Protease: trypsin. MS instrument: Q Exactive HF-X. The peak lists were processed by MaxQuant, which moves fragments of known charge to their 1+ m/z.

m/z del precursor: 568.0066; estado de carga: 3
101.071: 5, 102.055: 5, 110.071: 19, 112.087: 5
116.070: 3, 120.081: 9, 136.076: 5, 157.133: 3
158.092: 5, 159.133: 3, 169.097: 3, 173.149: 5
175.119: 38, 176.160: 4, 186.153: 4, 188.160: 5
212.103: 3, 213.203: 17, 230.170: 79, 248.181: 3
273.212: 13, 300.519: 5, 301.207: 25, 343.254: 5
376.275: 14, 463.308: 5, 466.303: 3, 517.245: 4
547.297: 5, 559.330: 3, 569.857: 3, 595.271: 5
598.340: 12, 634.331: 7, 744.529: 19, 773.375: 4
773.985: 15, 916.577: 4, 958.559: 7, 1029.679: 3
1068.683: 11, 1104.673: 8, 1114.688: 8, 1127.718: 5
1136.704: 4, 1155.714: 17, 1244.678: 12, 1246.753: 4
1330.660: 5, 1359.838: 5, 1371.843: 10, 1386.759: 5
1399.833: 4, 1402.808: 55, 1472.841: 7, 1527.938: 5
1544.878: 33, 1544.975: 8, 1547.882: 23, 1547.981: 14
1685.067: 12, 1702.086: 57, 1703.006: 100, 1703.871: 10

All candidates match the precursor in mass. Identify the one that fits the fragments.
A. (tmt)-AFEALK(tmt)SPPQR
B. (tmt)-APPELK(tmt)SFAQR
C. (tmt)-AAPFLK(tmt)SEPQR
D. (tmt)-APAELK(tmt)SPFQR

D; (tmt)-APAELK(tmt)SPFQR. b and y ion matches: 3 for A, 3 for B, 3 for C and 9 for D.

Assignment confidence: 99%
Fragment ions: 175.119 = y1 +R, 547.297 = y4 +PFQ, 634.331 = y5 +S, 1104.673 = y7 +LK(tmt), 301.207 = b1 +(tmt)-A, 598.340 = b4 +PAE, 1068.683 = b6 +LK(tmt), 1155.714 = b7 +S, 1399.833 = b9 +PF, 158.092 = y1-17, 273.212 = a1, 1127.718 = a7, 1371.843 = a9, 101.071 = immonium Q, 102.055 = immonium E, 112.087 = immonium R-17, 120.081 = immonium F, 230.170 = whole tag